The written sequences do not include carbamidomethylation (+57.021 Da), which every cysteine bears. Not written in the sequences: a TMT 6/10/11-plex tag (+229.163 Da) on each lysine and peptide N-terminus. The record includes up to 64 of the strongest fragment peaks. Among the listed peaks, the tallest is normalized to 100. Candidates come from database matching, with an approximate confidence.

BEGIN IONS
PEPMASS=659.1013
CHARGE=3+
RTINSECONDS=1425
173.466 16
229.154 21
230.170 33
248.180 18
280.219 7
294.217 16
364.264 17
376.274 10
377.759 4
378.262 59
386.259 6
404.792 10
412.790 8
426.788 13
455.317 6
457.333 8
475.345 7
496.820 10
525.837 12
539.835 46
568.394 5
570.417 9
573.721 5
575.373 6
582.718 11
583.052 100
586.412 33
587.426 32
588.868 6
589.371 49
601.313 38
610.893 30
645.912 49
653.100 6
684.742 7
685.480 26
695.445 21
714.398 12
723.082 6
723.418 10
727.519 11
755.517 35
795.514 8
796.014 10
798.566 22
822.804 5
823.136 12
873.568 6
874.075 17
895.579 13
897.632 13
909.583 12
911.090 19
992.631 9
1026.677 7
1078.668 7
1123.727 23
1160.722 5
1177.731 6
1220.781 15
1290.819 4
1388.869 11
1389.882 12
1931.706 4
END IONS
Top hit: KPAPPEVLVKPL
Confidence: 99%
PTMs: only the fixed ones
Formula: C86[13C]12H166N17[15N]3O21
Monoisotopic mass: 1974.2850 Da
Precursor error: -1.5 ppm
Explained intensity: 61%
Bonds covered: 9 of 11
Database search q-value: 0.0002
Source protein: Large ribosomal subunit protein uL4m (CTHT_0028910, G0S7V1)
Protein positions: 318-329
Neutral mass: 1974.282 Da
Stretches of unproven order: P2-A3, P11-L12
Labelled peaks: 229.154 [y2+] | 230.170 [cleaved tag] | 294.217 [b1++] | 378.262 [b3++] | 426.788 [b4++] | 455.317 [int(KP)] | 457.333 [int(VK)] | 539.835 [b6++] | 570.417 [int(LVK)] | 586.412 [y3+] | 587.426 [b1+] | 589.371 [b7++] | 610.893 [y9++] | 645.912 [b8++] | 653.100 [precursor-H2O+++] | 685.480 [y4+] | 695.445 [b9++] | 727.519 [a3+] | 755.517 [b3+] | 798.566 [y5+] | 874.075 [b10++] | 895.579 [int(PEVLVK)] | 897.632 [y6+] | 1026.677 [y7+] | 1078.668 [b6+] | 1123.727 [y8+] | 1177.731 [b7+] | 1220.781 [y9+] | 1290.819 [b8+] | 1388.869 [y11+] | 1389.882 [b9+]

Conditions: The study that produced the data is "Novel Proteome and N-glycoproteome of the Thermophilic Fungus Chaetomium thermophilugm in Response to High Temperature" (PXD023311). Source species: Thermochaetoides thermophila. Proteolysis: trypsin. Mass spectrometer: Q Exactive Plus. Fragmentation method: HCD.